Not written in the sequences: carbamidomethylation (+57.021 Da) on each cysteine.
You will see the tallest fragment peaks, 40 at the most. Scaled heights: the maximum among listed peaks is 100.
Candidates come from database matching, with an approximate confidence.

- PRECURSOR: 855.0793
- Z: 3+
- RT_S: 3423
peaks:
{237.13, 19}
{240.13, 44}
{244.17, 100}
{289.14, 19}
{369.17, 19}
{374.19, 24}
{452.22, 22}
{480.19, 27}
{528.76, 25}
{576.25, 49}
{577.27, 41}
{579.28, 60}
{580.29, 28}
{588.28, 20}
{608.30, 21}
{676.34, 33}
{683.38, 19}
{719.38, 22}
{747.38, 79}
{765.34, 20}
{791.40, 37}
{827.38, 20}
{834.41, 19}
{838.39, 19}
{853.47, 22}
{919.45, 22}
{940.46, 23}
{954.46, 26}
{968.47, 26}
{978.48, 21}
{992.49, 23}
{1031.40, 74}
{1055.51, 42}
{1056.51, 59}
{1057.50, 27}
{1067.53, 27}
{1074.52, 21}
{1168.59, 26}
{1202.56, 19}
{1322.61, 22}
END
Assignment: SVPPSASHVAPTETFTYEW[Dioxidation]TVPK [0.35]; alternatively anything else [0.65]
Matched peaks:
| m/z | ion |
|---|---|
| 244.17 | y2 |
| 1055.51 | y8 |
| 791.40 | y6 |
| 954.46 | y7 |
| 608.30 | b7-H2O |
| 1202.56 | y9 |

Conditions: The biological source of the sample is Homo sapiens. Protease for the digest: trypsin. MS instrument: Orbitrap Fusion Lumos | fragmentation: HCD.